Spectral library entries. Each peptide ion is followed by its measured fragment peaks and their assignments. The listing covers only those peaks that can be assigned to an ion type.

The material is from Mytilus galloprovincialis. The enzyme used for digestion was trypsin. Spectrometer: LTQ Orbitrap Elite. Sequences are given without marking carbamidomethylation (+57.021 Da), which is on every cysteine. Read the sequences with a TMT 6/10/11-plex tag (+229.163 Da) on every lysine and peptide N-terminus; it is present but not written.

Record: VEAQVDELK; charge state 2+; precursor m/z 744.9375
- 230.170[100] (tag ion)
- 301.243[19] (a1)
- 329.238[16] (b1)
- 376.275[27] (y1)
- 430.285[7] (a2)
- 458.281[27] (b2)
- 489.359[13] (y2)
- 501.324[6] (a3)
- 529.318[16] (b3)
- 618.401[15] (y3)
- 629.383[6] (a4)
- 657.376[30] (b4)
- 728.449[4] (a5)
- 733.429[7] (y4)
- 756.445[5] (b5)
- 832.498[7] (y5)
- 871.471[23] (b6)
- 1000.518[7] (b7)
Reliability: 0.99

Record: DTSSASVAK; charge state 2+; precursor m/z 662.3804
- 230.170[100] (tag ion)
- 345.197[42] (b1)
- 376.275[28] (y1)
- 418.249[10] (a2)
- 446.245[11] (b2)
- 447.313[25] (y2)
- 533.277[10] (b3)
- 546.381[7] (y3)
- 620.308[22] (b4)
- 633.413[12] (y4)
- 691.346[28] (b5)
- 704.448[13] (y5)
- 750.382[11] (a6)
- 760.368[13] (b6-H2O)
- 778.378[46] (b6)
- 791.477[11] (y6)
- 849.452[10] (a7)
- 859.433[8] (b7-H2O)
- 877.445[14] (b7)
- 878.511[8] (y7)
- 948.485[12] (b8)
- 979.558[10] (y8)
Reliability: 0.99

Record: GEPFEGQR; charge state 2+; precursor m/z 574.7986
- 120.080[23] (Imm-F)
- 158.092[21] (y1-NH3)
- 175.119[71] (y1)
- 230.170[80] (tag ion)
- 259.197[11] (a1)
- 287.192[24] (b1)
- 360.199[52] (y3)
- 374.171[20] (internal EPF)
- 388.239[49] (a2)
- 416.234[100] (b2)
- 472.215[10] (y4-NH3)
- 513.287[37] (b3)
- 632.361[36] (a4)
- 660.355[39] (b4)
- 716.336[21] (y6-NH3)
- 733.363[80] (y6)
- 761.403[24] (a5)
- 789.400[27] (b5)
- 846.418[15] (b6)
- 1148.587[32] (parent)
Reliability: 0.99